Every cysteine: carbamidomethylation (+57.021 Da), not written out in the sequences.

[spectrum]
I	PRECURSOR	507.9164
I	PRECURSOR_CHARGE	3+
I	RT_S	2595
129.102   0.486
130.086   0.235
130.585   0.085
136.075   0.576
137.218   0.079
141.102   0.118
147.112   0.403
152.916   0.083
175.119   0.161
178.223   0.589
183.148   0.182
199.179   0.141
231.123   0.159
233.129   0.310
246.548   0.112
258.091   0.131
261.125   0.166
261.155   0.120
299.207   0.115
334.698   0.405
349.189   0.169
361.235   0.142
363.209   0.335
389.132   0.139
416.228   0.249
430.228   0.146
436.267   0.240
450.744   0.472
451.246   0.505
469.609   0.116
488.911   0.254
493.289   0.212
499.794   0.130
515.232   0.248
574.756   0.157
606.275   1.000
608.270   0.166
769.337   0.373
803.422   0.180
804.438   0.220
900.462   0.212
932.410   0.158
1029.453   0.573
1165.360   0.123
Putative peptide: LK[GG]HPYYPCMAK, confident
Monoisotopic mass: 1520.7268 Da; Mass error: +0.4 ppm; Share of listed intensity explained: 41%; Bond coverage: 6 of 10; From protein: Ubiquitin carboxyl-terminal hydrolase 24 (USP24, Q9UPU5); Residues: 2153-2163
Peaks accounted for: 129.10 y1-H2O, 130.09 y1-NH3, 136.08 imm(Y), 147.11 y1, 349.19 y3, 389.13 internal-PCM, 493.29 b3, 515.23 y8++, 606.28 y5, 769.34 y6, 932.41 y7, 1029.45 y8

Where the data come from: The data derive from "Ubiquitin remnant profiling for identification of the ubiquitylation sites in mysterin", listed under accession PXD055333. Sample organism: Homo sapiens. The sample: strain: HEK293T; material: cells; genotype: mysterin ATPase mutant (K2426A/K2775A) overexpression; extract: K-ε-GG ubiquitin remnant peptide enrichment. Proteins were subjected to digestion with trypsin. Run on Orbitrap Fusion Lumos, fragmented with HCD.